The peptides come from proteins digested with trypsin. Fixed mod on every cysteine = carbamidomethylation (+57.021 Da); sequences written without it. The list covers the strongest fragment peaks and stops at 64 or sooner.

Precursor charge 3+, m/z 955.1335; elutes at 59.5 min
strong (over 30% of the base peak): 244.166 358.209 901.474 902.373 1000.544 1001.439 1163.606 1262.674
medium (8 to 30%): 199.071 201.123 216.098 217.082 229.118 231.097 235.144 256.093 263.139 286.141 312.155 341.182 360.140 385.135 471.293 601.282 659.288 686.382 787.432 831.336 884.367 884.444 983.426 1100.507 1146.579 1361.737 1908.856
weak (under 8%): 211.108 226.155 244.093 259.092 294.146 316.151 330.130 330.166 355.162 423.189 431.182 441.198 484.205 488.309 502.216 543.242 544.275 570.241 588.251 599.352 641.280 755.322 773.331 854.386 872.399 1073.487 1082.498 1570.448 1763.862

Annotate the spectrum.
- 244.166: y_2 +PK
- 358.209: y_3 +N
- 471.293: y_4 +I
- 599.352: y_5 +Q
- 686.382: y_6 +S
- 787.432: y_7 +T
- 901.474: y_8 +N
- 1000.544: y_9 +V
- 1163.606: y_10 +Y
- 1262.674: y_11 +V
- 1361.737: y_12 +V
- 229.118: b_2 +EV
- 330.166: b_3 +T
- 588.251: b_5 +EE
- 659.288: b_6 +A
- 831.336: b_8 +GD
- 902.373: b_9 +A
- 1001.439: b_10 +V
- 1100.507: b_11 +V
- 226.155: y_2-H2O
- 341.182: y_3-NH3
- 884.444: y_8-NH3
- 1146.579: y_10-NH3
- 211.108: b_2-H2O
- 312.155: b_3-H2O
- 441.198: b_4-H2O
- 570.241: b_5-H2O
- 641.280: b_6-H2O
- 884.367: b_9-H2O
- 983.426: b_10-H2O
- 1082.498: b_11-H2O
- 201.123: a_2
- 199.071: int(ES-H2O)
- 216.098: int(NT)
- 217.082: int(ES)
- 231.097: int(TE)
- 235.144: int(VY-CO)
- 244.093: int(AGD)
- 259.092: int(EE)
- 263.139: int(VY)
- 286.141: int(DAV)
- 316.151: int(SEV)
- 330.130: int(EEA)
- 360.140: int(TEE)

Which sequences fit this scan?
EVTEEAGDAVVGESEVVYVNTSQINPK
Match probability: 99%